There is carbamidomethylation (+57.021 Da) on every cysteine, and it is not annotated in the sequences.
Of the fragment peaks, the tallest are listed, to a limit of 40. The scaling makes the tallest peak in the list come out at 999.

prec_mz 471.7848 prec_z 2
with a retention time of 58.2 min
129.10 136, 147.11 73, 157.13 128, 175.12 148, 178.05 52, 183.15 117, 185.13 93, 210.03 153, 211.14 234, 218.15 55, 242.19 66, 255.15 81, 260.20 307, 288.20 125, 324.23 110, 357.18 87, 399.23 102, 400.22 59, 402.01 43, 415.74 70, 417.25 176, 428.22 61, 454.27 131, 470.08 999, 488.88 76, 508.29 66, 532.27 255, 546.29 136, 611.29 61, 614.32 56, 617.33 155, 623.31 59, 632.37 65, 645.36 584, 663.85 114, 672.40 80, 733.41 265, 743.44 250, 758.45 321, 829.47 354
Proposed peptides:
1) LAILDQAAK | 0.99
Formula: C42H75N11O13 | Calculated mass: 941.5546 Da | Precursor mass error: +0.5 ppm | Matched intensity: 35% | Backbone bonds with an ion: 7 of 8 | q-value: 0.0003 | Taxon: Chlamydomonas reinhardtii
Matched peaks: y1 = 147.11, y2 = 218.15, y4 = 417.25, y5 = 532.27, y6 = 645.36, y7 = 758.45, y8 = 829.47, b2 = 185.13, y1-H2O = 129.10, y4-NH3 = 400.22, a2 = 157.13, int(LDQA) = 428.22

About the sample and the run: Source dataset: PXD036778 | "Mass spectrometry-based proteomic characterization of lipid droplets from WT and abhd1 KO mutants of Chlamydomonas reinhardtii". Sample organism: Chlamydomonas reinhardtii. The sample: material: isolated lipid droplets; treatment: nitrogen starvation; genotype: abhd1-2 knockout. The protease here was trypsin. The instrument used was Q Exactive HF.